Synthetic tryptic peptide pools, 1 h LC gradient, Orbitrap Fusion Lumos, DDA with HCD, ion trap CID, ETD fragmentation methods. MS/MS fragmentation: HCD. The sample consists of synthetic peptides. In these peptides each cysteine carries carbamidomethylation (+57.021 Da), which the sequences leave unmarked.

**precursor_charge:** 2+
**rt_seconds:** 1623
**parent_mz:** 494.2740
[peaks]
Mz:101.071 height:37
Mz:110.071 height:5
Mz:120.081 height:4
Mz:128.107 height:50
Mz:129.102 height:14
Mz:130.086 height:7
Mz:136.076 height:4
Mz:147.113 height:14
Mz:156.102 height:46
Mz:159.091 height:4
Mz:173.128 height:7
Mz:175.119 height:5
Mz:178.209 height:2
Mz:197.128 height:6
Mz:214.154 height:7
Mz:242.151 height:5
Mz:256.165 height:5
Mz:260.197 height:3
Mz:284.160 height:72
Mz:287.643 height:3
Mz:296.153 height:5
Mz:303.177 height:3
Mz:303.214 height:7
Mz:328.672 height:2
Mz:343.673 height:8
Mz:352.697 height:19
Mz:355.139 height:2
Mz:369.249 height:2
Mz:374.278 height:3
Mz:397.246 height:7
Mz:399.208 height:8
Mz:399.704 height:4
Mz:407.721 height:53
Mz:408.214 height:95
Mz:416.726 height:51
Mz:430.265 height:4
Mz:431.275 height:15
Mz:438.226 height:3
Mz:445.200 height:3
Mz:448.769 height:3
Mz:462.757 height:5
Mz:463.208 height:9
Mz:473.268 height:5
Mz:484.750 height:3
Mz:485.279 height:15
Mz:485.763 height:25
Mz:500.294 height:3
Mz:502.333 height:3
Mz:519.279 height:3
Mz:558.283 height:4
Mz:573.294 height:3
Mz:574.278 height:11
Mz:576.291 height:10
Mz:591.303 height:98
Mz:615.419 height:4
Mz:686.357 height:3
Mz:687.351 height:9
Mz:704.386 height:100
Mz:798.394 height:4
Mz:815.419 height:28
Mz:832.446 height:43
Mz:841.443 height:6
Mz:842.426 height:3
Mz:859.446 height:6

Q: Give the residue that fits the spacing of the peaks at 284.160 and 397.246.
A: The residue matching the gap of 113.086 is leucine or isoleucine (L/I), residue mass 113.084.

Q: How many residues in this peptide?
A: 7 residues long.

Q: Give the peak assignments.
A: y1 147.113, y2 303.214, y3 431.275, y4 591.303, y4++ 296.153, y5 704.386, y5++ 352.697, y6 832.446, y6++ 416.726, b1 156.102, b2 284.160, b3 397.246, y1-H2O 129.102, y1-NH3 130.086, y4-H2O 573.294, y4-NH3 574.278, y4-NH3++ 287.643, y6-NH3 815.419, y6-NH3++ 408.214, a1 128.107, a2 256.165, a3 369.249, parent-NH3++ 485.763, internal-QI-CO 214.154, internal-QI 242.151, internal-CQR 445.200, internal-ICQR 558.283, Imm-Q 101.071

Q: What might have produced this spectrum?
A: (ac)-LQICQRK (90%)

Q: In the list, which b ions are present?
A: b1, b2 and b3.